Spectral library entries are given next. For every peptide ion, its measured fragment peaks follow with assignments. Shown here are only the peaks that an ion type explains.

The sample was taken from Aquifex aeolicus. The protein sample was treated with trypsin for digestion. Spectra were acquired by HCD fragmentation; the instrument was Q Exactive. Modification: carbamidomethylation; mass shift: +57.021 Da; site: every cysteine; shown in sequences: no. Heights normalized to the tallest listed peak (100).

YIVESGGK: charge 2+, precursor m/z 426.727
249.160|91 "a2"
261.156|7 "y3"
277.155|18 "b2"
348.188|37 "y4"
459.221|10 "y5-H2O"
477.231|18 "y5"
576.299|100 "y6"
689.386|9 "y7"
Est. probability: 99%

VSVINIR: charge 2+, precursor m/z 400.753
158.092|3 "y1-NH3"
159.113|29 "a2"
169.096|4 "b2-H2O"
175.119|14 "y1"
185.165|10 "internal VI-CO"
187.108|20 "b2"
200.139|2 "internal IN-CO"
213.159|3 "internal VI"
228.135|5 "internal IN"
268.165|10 "b3-H2O"
271.175|4 "y2-NH3"
286.176|2 "b3"
288.203|5 "y2"
327.202|1 "internal VIN"
385.219|4 "y3-NH3"
414.235|1 "internal SVIN"
498.307|2 "y4-NH3"
515.330|58 "y4"
614.398|61 "y5"
683.421|6 "y6-H2O"
684.410|3 "y6-NH3"
701.430|100 "y6"
Est. probability: 99%

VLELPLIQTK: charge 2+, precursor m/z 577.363
185.165|79 "a2"
213.160|60 "b2"
342.203|47 "b3"
350.224|7 "y6(2+)"
376.220|12 "y3"
452.287|11 "internal PLIQ"
489.302|12 "y4"
699.439|100 "y6"
812.527|17 "y7"
941.564|45 "y8"
Est. probability: 99%